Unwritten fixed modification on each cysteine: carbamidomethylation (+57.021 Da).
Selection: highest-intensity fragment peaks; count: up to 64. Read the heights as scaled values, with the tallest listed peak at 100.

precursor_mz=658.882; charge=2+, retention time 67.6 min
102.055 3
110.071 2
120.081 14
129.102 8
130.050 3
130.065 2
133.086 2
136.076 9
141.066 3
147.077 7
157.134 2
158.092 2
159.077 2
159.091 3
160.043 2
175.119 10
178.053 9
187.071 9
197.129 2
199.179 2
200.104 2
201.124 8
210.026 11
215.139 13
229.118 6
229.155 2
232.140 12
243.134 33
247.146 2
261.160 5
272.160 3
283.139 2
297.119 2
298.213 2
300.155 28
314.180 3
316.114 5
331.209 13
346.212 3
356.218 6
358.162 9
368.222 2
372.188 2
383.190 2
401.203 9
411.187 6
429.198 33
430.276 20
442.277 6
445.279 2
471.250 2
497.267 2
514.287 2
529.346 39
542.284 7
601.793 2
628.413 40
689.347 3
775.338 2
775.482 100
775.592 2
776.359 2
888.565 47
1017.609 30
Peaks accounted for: {"Imm-E": 102.055, "Imm-F": 120.081, "y1-NH3": 158.092, "a2": 159.077, "y1": 175.119, "b2": 187.071, "int(DI-CO)": 201.124, "int(IE-CO)": 215.139, "int(DI)": 229.118, "y2": 232.140, "int(IE)": 243.134, "int(FV)": 247.146, "int(IF)": 261.160, "a3": 272.160, "int(VVV)": 298.213, "b3": 300.155, "y3-NH3": 314.180, "y3": 331.209, "int(FVV)": 346.212, "int(IEI)": 356.218, "int(DIE)": 358.162, "a4": 401.203, "b4-H2O": 411.187, "b4": 429.198, "y4": 430.276, "int(FVVV)": 445.279, "a5": 514.287, "y5": 529.346, "b5": 542.284, "y6": 628.413, "b6": 689.347, "y7": 775.482, "y8": 888.565, "y9": 1017.609}
Peptide call: ADIEIFVVVVGR (very strong, 99%)
Modifications: none
Molecular formula: C61H101N15O17
Matched intensity: 84%
Bond coverage: 10 of 11
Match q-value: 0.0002
Source protein: VWFA domain-containing protein (COL6A1, A0ABI8AFY4)
Neutral mass: 1315.749 Da
Order not fixed by the main ion series: A1-D2

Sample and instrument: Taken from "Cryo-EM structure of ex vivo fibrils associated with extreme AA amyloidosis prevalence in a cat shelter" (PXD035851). The sample under study is from Felis catus. The sample: strain: domestic short hair; material: kidney; health: AA amyloidosis with renal failure; setting: animal shelter. Proteins were digested with trypsin. Spectra were recorded on Q Exactive using HCD fragmentation.